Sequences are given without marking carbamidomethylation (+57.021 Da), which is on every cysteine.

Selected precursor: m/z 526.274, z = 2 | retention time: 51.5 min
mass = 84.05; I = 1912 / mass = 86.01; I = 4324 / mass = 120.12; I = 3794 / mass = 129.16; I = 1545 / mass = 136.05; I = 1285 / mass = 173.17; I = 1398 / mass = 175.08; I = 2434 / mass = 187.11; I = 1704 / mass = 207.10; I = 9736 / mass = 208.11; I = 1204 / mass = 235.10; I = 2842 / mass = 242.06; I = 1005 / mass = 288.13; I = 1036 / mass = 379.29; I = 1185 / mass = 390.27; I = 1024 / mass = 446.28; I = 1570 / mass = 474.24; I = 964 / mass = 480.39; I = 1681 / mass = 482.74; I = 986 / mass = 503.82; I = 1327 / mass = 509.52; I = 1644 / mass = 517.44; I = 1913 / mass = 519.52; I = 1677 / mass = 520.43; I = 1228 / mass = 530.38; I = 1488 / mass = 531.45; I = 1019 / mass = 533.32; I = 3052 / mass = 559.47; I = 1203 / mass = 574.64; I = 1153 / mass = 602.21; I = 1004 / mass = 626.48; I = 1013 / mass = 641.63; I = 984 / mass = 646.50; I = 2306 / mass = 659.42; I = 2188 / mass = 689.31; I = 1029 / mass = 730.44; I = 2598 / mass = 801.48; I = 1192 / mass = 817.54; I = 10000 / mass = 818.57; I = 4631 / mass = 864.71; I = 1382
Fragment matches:
imm L/I 86.01
imm F 120.12
y1 175.08
a2 207.10
b2 235.10
y2 288.13
y8^2 482.74
p-H2O^2 517.44
y4 530.38
y5 659.42
y6 730.44
y7 817.54
y7 13C 818.57
Shortlist: {"SFSAEEIIR": 0.99}
Mods: none
Calculated monoisotopic mass: 1050.5346 Da
Backbone bonds with an ion: 7 of 8
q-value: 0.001
Neutral mass: 1050.533 Da

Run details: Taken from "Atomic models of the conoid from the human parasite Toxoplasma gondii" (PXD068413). The biological material was derived from Toxoplasma gondii. Proteins were cut into peptides with trypsin. Spectrometer: Orbitrap Eclipse. Fragments were measured at unit resolution, so match them within 0.5 m/z.